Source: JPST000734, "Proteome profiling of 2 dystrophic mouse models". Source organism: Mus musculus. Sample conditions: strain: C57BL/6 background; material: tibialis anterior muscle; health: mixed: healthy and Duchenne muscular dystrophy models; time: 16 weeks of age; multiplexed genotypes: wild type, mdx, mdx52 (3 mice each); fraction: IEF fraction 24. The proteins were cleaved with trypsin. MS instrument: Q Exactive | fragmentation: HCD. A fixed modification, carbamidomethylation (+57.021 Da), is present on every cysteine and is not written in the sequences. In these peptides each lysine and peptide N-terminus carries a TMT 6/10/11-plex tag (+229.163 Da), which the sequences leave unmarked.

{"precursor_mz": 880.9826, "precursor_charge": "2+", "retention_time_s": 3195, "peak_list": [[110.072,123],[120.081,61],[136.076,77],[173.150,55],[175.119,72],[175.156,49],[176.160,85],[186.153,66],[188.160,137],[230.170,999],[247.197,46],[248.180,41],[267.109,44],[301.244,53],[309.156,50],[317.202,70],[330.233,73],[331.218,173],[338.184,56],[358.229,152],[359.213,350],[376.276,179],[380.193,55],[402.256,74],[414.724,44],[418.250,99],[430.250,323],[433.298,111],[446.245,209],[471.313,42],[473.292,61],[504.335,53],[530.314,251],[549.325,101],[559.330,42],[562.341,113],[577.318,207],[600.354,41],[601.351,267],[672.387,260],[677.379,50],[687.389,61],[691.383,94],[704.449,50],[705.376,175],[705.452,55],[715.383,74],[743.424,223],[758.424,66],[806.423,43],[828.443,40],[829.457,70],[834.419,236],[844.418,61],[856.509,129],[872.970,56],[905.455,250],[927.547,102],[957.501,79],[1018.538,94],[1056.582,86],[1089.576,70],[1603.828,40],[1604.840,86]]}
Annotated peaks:
376.276	y1
473.292	y2
530.314	y3
601.351	y4
672.387	y5
743.424	y6
856.509	y7
927.547	y8
1056.582	y9
359.213	b1
430.250	b2
577.318	b3
705.376	b4
834.419	b5
905.455	b6
1018.538	b7
1089.576	b8
331.218	a1
402.256	a2
549.325	a3
677.379	a4
806.423	a5
120.081	immonium F
230.170	cleaved tag
Match: EAFQEALAAAGD(-h2o)K
Chance of being right: 0.90
Alternatives: none in contention
Calculated mass: 1759.9510 Da | Mass error: -0.2 ppm | Matched intensity: 62% | Bond coverage: 12 of 12 | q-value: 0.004 | From protein: Thioredoxin (Txn, P10639) | Residues: 9-21 | Species: Mus musculus | Neutral mass: 1759.951 Da | Order taken from the database: none